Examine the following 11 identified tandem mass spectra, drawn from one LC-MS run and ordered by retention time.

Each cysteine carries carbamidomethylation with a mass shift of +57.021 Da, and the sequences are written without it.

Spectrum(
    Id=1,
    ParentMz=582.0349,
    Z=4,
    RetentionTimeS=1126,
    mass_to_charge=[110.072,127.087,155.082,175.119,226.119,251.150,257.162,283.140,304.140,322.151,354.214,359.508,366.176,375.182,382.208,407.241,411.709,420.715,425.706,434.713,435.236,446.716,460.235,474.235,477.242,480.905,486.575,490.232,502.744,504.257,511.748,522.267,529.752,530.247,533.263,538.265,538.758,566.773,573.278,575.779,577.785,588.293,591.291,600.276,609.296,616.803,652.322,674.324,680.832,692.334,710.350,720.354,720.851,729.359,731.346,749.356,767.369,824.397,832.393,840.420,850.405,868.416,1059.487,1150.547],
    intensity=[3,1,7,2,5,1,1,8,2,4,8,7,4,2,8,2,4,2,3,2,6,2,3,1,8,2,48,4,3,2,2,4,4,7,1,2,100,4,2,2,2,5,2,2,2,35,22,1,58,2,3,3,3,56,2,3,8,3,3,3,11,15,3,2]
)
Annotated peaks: y1 +R at 175.119 | y5 at 477.242 | y9^2 at 446.716 | y10^2 +S at 490.232 | y11^2 +P at 538.758 | y11^3 at 359.508 | y12^2 +V at 588.293 | y13^2 +G at 616.803 | y14^2 +A at 652.322 | y15^2 +G at 680.832 | y16^2 +P at 729.359 | y16^3 at 486.575 | b3 +PSH at 322.151 | b4 +L at 435.236 | b5 +S at 522.267 | b6 +S at 609.296 | b7 +T at 710.350 | b8 +G at 767.369 | b9 +T at 868.416 | b9^2 at 434.713 | b11^2 +PG at 511.748 | b13 +AG at 1150.547 | b13^2 at 575.779 | y7-NH3 at 731.346 | y7-NH3^2 at 366.176 | y11-NH3 at 1059.487 | y11-H2O^2 at 529.752 | y11-NH3^2 at 530.247 | y16-H2O^2 at 720.354 | y16-NH3^2 at 720.851 | b3-H2O at 304.140 | b5-H2O at 504.257 | b6-H2O at 591.291 | b7-H2O at 692.334 | b8-H2O at 749.356 | b8-H2O^2 at 375.182 | b9-H2O at 850.405 | b9-H2O^2 at 425.706 | b10-H2O^2 at 474.235 | b11-H2O^2 at 502.744 | b12-H2O^2 at 538.265 | b13-H2O^2 at 566.773 | a4 at 407.241 | a9 at 840.420 | PG-CO internal at 127.087 | PG internal at 155.082 | PGA internal at 226.119 | HL internal at 251.150 | PGAG internal at 283.140 | PGAGV internal at 382.208 | PSSGRD internal at 600.276 | imm. H at 110.072
Call: PSHLSSTGTPGAGVPSSGRDGGTSR (0.99)

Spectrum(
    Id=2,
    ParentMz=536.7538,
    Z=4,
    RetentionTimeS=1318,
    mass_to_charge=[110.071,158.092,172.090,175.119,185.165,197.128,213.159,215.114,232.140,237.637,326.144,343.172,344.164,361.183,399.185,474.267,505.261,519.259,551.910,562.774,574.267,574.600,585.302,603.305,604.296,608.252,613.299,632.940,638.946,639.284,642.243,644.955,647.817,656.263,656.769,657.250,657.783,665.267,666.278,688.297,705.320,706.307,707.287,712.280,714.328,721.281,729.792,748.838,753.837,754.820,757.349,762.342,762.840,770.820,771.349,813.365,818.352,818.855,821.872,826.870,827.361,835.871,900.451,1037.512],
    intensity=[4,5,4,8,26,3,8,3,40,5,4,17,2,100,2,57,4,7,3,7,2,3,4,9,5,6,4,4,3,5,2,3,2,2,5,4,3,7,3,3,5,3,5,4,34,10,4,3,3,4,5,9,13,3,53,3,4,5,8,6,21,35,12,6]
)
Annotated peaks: y1 +R at 175.119 | y2 +G at 232.140 | y3 +E at 361.183 | y4 +L at 474.267 | y4^2 at 237.637 | y5 +E at 603.305 | b2 +LV at 213.159 | b7 at 900.451 | b8 +H at 1037.512 | b8^2 at 519.259 | b9^2 +S at 562.774 | b10^2 +T at 613.299 | b12^2 +SD at 714.328 | b13^2 +N at 771.349 | b14^2 +E at 835.871 | y1-NH3 at 158.092 | y2-NH3 at 215.114 | y3-H2O at 343.172 | y3-H2O^2 at 172.090 | y5-H2O at 585.302 | b10-H2O^2 at 604.296 | b12-H2O^2 at 705.320 | b13-H2O^2 at 762.342 | b13-NH3^2 at 762.840 | b14-H2O^2 at 826.870 | b14-NH3^2 at 827.361 | a2 at 185.165 | HST internal at 326.144 | imm. H at 110.071
Call: LVFSRCHHSTSDNELEGR (0.99)

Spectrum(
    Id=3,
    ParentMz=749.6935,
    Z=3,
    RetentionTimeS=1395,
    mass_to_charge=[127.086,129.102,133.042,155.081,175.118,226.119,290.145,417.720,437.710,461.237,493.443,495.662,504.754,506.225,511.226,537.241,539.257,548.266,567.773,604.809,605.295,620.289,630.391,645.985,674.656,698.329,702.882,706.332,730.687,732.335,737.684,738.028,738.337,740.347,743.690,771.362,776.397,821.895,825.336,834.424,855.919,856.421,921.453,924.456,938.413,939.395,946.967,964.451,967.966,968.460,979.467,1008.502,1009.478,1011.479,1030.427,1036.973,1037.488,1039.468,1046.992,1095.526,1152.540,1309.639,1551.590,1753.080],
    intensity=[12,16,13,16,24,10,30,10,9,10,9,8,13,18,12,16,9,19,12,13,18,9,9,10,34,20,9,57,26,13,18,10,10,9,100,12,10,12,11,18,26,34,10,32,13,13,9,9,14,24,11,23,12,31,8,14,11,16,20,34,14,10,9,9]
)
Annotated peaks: y1 +R at 175.118 | y2 +D at 290.145 | y4 +SE at 506.225 | y5 +V at 605.295 | y6 +T at 706.332 | y7 +K at 834.424 | y7^2 at 417.720 | y8 +S at 921.453 | y8^2 at 461.237 | y9 +S at 1008.502 | y9^2 at 504.754 | y10 +S at 1095.526 | y10^2 at 548.266 | y11^2 +L at 604.809 | y12 +T at 1309.639 | y15^2 +CQL at 855.919 | y16^2 +H at 924.456 | y17^2 +S at 967.966 | y18^2 +S at 1011.479 | y18^3 at 674.656 | y19^2 +A at 1046.992 | y20^3 +P at 730.687 | b2 +GP at 155.081 | b3 +A at 226.119 | b6 +SSH at 537.241 | b8 +CQ at 825.336 | b9 +L at 938.413 | b10 +T at 1039.468 | b11 +L at 1152.540 | b12^2 +S at 620.289 | b15^2 +SSK at 771.362 | b16^2 +T at 821.895 | b19^2 +VSE at 979.467 | b20^2 +D at 1036.973 | y10-H2O^2 at 539.257 | y13-H2O^2 at 702.882 | b10-H2O^2 at 511.226 | b11-H2O^2 at 567.773 | b14-H2O^2 at 698.329 | a2 at 127.086 | precursor-H2O^3 at 743.690 | imm. C(cam) at 133.042 | y15^2 13C at 856.421 | y17^2 13C at 968.460
Call: GPASSHCQLTLSSSKTVSEDR (0.99)

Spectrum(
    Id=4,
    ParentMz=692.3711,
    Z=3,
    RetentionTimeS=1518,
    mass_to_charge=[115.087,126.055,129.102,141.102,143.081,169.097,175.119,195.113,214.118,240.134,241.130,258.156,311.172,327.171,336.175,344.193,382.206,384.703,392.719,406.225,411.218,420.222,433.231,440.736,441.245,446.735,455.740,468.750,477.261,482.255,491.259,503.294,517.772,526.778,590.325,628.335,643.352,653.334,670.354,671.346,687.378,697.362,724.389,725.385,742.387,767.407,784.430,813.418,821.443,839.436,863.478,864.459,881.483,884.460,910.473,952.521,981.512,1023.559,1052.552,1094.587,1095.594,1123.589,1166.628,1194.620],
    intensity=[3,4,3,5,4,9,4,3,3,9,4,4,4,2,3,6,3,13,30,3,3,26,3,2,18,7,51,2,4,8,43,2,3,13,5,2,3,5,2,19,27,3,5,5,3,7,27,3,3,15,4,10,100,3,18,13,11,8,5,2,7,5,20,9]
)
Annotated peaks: y1 +R at 175.119 | y4 +TLN at 503.294 | y5 +S at 590.325 | y6 +P at 687.378 | y6^2 at 344.193 | y7 +P at 784.430 | y7^2 at 392.719 | y8 +P at 881.483 | y8^2 at 441.245 | y9 +A at 952.521 | y10 +A at 1023.559 | y11 +A at 1094.587 | b2 +TR at 258.156 | b7 at 671.346 | b7^2 at 336.175 | b8^2 +P at 384.703 | b9 +A at 839.436 | b9^2 at 420.222 | b10 +A at 910.473 | b10^2 at 455.740 | b11 +A at 981.512 | b11^2 at 491.259 | b12 +A at 1052.552 | b12^2 at 526.778 | b13 +A at 1123.589 | b14 +A at 1194.620 | y6-NH3 at 670.354 | y7-NH3 at 767.407 | y8-H2O at 863.478 | y8-NH3 at 864.459 | b2-NH3 at 241.130 | b7-H2O at 653.334 | b7-H2O^2 at 327.171 | b9-H2O^2 at 411.218 | b10-H2O^2 at 446.735 | b11-H2O^2 at 482.255 | b12-H2O^2 at 517.772 | a7 at 643.352 | a13 at 1095.594 | a14 at 1166.628 | AA-CO internal at 115.087 | AP-CO internal at 141.102 | AA internal at 143.081 | AP internal at 169.097 | PP internal at 195.113 | AAA internal at 214.118 | APA internal at 240.134 | APAA internal at 311.172 | PAAAA internal at 382.206
Call: TRPGTSAPAAAAAAPPPSTLNR (0.99)

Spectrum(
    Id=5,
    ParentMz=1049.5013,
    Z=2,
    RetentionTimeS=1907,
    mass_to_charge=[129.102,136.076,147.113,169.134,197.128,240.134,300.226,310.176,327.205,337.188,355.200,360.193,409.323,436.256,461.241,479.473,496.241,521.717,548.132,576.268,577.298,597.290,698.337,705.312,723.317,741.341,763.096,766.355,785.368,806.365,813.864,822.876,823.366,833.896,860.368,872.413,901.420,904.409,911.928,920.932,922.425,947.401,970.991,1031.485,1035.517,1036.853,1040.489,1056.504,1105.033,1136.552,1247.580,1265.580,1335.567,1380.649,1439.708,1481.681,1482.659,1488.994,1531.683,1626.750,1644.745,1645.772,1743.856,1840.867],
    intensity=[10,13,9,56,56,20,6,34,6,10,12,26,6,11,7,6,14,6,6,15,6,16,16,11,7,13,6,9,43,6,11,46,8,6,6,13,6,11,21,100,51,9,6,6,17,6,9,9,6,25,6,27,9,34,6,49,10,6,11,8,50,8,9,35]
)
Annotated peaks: y1 +K at 147.113 | y2 +Y at 310.176 | y4 +GE at 496.241 | y5 +T at 597.290 | y6 +T at 698.337 | y7 +S at 785.368 | y8 +H at 922.425 | y9 +L at 1035.517 | y10 +T at 1136.552 | y12 +DE at 1380.649 | y13 +T at 1481.681 | y13^2 at 741.341 | y14 +Y at 1644.745 | y14^2 at 822.876 | y15^2 +V at 872.413 | y16 +P at 1840.867 | y16^2 at 920.932 | b4 at 355.200 | y1-H2O at 129.102 | y8-H2O at 904.409 | y11-H2O at 1247.580 | y14-H2O at 1626.750 | y14-H2O^2 at 813.864 | y16-H2O^2 at 911.928 | b3-H2O at 240.134 | b4-H2O at 337.188 | b5-H2O at 436.256 | a4 at 327.205 | precursor-H2O^2 at 1040.489 | VP-CO internal at 169.134 | VP internal at 197.128 | PVY internal at 360.193 | PVYT internal at 461.241 | PVYTD internal at 576.268 | PVYTDE internal at 705.312 | imm. Y at 136.076
Call: ASVPVYTDETLHSTTGEYK (0.99)

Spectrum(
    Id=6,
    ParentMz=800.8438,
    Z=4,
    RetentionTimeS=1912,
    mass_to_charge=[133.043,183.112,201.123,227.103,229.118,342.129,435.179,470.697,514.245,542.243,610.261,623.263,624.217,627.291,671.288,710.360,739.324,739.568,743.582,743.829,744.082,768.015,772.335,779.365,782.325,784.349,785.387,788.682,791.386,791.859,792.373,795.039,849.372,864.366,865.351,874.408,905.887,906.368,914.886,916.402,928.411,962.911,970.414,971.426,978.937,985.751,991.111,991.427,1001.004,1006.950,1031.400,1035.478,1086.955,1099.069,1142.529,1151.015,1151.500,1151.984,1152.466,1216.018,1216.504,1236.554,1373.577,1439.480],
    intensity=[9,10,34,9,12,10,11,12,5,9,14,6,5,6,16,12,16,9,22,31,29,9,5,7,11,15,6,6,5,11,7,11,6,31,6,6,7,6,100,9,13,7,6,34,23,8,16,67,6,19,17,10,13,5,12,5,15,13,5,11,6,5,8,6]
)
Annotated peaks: y6 at 710.360 | y10 at 1142.529 | y14^2 at 784.349 | y15^2 +C at 864.366 | y16^2 +T at 914.886 | y16^3 at 610.261 | y17^2 +I at 971.426 | y18^2 +A at 1006.950 | y19^2 +C at 1086.955 | y20^2 +E at 1151.500 | y21^2 +E at 1216.018 | y24^2 +DSL at 1373.577 | y26^3 +PE at 991.427 | b2 +EV at 229.118 | y16-H2O^2 at 905.887 | y16-NH3^2 at 906.368 | y17-NH3^2 at 962.911 | a2 at 201.123 | PE internal at 227.103 | PED internal at 342.129 | PEDSL internal at 542.243 | PEDSLE internal at 671.288 | imm. C(cam) at 133.043
Call: EVPEDSLEECAITCSNSHGPYDSNQPHK (0.90)

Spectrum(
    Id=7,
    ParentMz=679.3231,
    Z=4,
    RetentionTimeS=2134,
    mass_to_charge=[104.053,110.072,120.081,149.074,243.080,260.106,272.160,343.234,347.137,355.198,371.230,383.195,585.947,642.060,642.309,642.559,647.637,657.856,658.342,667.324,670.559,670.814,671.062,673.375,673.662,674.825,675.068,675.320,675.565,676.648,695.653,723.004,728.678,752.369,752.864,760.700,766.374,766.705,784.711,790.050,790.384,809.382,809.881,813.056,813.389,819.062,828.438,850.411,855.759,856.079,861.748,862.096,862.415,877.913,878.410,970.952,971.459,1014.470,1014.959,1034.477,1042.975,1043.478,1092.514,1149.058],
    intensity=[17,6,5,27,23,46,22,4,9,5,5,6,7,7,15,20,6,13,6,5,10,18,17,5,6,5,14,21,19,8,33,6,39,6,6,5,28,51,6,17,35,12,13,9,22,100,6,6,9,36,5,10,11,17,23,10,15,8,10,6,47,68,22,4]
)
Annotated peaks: y6 at 828.438 | y13^2 at 809.382 | y14^2 +H at 877.913 | y15^2 +W at 970.952 | y15^3 at 647.637 | y16^2 +S at 1014.470 | y16^3 at 676.648 | y17^2 +G at 1042.975 | y17^3 at 695.653 | y18^2 +V at 1092.514 | y18^3 at 728.678 | y19^2 +L at 1149.058 | y19^3 at 766.374 | y20^3 +A at 790.050 | y21^3 +S at 819.062 | y22^3 +Q at 861.748 | b2 +MQ at 260.106 | b3 +S at 347.137 | b2-NH3 at 243.080 | precursor-H2O^4 at 674.825 | precursor-NH3^4 at 675.068 | SAL internal at 272.160 | SALV internal at 371.230 | imm. M at 104.053 | imm. H at 110.072 | imm. F at 120.081 | precursor-NH3^4 13C at 675.320 | precursor-NH3^4 13C2 at 675.565 | y19^3 13C at 766.705 | y20^3 13C at 790.384 | y13^2 13C at 809.881 | y14^2 13C at 878.410 | y15^2 13C at 971.459 | y17^2 13C at 1043.478
Call: MQSALVGSWHNNGFYGHYRSQFK (0.99)

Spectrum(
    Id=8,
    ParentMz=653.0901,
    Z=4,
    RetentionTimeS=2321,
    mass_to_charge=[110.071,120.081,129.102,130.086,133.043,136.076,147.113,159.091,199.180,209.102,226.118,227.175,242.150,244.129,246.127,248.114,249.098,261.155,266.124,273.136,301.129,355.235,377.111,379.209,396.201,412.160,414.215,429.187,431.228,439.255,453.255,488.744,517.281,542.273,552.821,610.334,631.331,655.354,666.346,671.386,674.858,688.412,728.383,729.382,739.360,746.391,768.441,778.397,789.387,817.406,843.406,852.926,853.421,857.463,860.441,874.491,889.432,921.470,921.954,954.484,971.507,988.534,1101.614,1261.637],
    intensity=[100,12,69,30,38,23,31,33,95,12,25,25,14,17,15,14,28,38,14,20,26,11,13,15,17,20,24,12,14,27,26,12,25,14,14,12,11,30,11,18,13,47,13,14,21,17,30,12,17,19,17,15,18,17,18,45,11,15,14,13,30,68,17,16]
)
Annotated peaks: y1 +K at 147.113 | y2 +N at 261.155 | y6 at 688.412 | y7 +W at 874.491 | y8 +N at 988.534 | y9 +L at 1101.614 | y10 +C at 1261.637 | y10^2 at 631.331 | y12^2 +SE at 739.360 | y14^2 +GV at 817.406 | y15^2 +A at 852.926 | y16^2 +H at 921.470 | b2 +LL at 227.175 | b3 +Q at 355.235 | b5 +HY at 655.354 | b6 +L at 768.441 | b7^2 +H at 453.255 | b9^2 +AG at 517.281 | b11^2 +VS at 610.334 | b12^2 +E at 674.858 | y1-H2O at 129.102 | y1-NH3 at 130.086 | y2-NH3 at 244.129 | y6-NH3 at 671.386 | y7-NH3 at 857.463 | y8-NH3 at 971.507 | b12-NH3^2 at 666.346 | a2 at 199.180 | HA internal at 209.102 | LQ internal at 242.150 | QH internal at 266.124 | HY-CO internal at 273.136 | HY internal at 301.129 | SEC internal at 377.111 | LQH internal at 379.209 | HYL internal at 414.215 | QHY internal at 429.187 | LQHY internal at 542.273 | imm. H at 110.071 | imm. C(cam) at 133.043 | imm. Y at 136.076 | imm. W at 159.091 | y15^2 13C at 853.421
Call: LLQHYLHAGVSECLNWSRALNK (0.99)

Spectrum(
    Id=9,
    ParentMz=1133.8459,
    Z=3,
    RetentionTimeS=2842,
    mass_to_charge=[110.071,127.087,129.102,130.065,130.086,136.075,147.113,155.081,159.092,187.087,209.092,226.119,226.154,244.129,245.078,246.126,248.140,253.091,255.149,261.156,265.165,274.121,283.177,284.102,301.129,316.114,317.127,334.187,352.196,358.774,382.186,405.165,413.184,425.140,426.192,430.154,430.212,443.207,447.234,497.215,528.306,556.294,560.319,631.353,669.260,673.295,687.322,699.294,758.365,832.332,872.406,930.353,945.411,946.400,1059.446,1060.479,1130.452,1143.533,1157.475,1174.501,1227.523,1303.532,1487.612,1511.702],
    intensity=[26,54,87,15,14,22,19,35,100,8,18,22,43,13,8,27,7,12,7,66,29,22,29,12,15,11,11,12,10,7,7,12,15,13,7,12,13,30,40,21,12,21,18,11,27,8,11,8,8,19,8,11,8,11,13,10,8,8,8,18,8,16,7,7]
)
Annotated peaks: y1 +K at 147.113 | y2 +N at 261.156 | y3 +W at 447.234 | y4 +L at 560.319 | y5 +A at 631.353 | b2 +GP at 155.081 | b3 +K at 283.177 | b4 +C at 443.207 | b5 +L at 556.294 | b6 +M at 687.322 | b7 +A at 758.365 | b8 +N at 872.406 | b10 +ST at 1060.479 | y1-H2O at 129.102 | y1-NH3 at 130.086 | y2-NH3 at 244.129 | y3-NH3 at 430.212 | b3-H2O at 265.165 | b19-NH3^2 at 1059.446 | a2 at 127.087 | PK internal at 226.154 | DE internal at 245.078 | CL-CO internal at 246.126 | HD internal at 253.091 | CL internal at 274.121 | WN internal at 301.129 | DEA internal at 316.114 | MAN internal at 317.127 | PFH internal at 382.186 | CLM internal at 405.165 | HDGD internal at 425.140 | NDEA internal at 430.154 | PFHD internal at 497.215 | PFHDGD internal at 669.260 | imm. H at 110.071 | imm. Y at 136.075 | imm. W at 159.092
Call: GPKCLMANSTWGYPFHDGDYLNDEALWNK (0.90)

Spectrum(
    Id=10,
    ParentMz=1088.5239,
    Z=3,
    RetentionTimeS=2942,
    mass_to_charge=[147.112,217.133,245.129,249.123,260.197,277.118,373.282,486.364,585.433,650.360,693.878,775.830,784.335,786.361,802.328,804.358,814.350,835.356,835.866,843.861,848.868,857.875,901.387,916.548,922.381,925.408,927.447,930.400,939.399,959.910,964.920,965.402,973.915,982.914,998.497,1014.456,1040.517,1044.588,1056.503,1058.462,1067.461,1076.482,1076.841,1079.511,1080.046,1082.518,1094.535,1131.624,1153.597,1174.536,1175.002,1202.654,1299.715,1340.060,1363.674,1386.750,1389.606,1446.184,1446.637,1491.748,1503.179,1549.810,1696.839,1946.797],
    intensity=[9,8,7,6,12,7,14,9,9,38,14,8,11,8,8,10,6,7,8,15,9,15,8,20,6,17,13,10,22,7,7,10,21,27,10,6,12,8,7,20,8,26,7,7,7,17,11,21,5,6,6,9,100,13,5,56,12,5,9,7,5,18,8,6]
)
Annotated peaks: y1 +K at 147.112 | y2 +I at 260.197 | y3 +L at 373.282 | y4 +I at 486.364 | y5 +V at 585.433 | y9 at 1044.588 | y10 +S at 1131.624 | y11 +A at 1202.654 | y12 +P at 1299.715 | y12^2 at 650.360 | y13 +S at 1386.750 | y13^2 at 693.878 | y14 +Y at 1549.810 | y19^2 at 1094.535 | b2 +EF at 277.118 | b6 at 804.358 | b9 +NGT at 1076.482 | b13^2 at 784.335 | b14^2 +F at 857.875 | b15^2 +Y at 939.399 | b16^2 +S at 982.914 | b23^2 at 1340.060 | b24^2 +V at 1389.606 | b6-H2O at 786.361 | b7-NH3 at 901.387 | b9-H2O at 1058.462 | b13-NH3^2 at 775.830 | b14-H2O^2 at 848.868 | b15-H2O^2 at 930.400 | b16-H2O at 1946.797 | b16-H2O^2 at 973.915 | a2 at 249.123 | precursor-H2O^3 at 1082.518 | PF-CO internal at 217.133 | PF internal at 245.129 | PFSCFY internal at 802.328
Call: EFFDHKNGTPFSCFYSPASQSEDVILIK (0.90)

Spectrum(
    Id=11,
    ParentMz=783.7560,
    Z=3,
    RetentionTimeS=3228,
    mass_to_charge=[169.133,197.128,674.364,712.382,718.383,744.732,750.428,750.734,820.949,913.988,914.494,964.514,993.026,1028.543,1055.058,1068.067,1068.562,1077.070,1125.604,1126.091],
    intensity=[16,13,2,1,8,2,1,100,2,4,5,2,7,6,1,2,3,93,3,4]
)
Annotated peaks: y6 at 674.364 | y14^2 at 820.949 | y15^2 +W at 913.988 | y16^2 +T at 964.514 | y17^2 +G at 993.026 | y18^2 +A at 1028.543 | y19^2 +P at 1077.070 | y19^3 at 718.383 | y20^2 +P at 1125.604 | y20^3 at 750.734 | b2 +VP at 197.128 | y19-H2O^2 at 1068.067 | y19-NH3^2 at 1068.562 | a2 at 169.133 | y15^2 13C at 914.494
Call: VPPAGTWALRPIWTEMGTPLR (0.90)

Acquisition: Experimental condition: run type: standard. The fragmentation method was HCD. These are synthetic peptides, not a digest.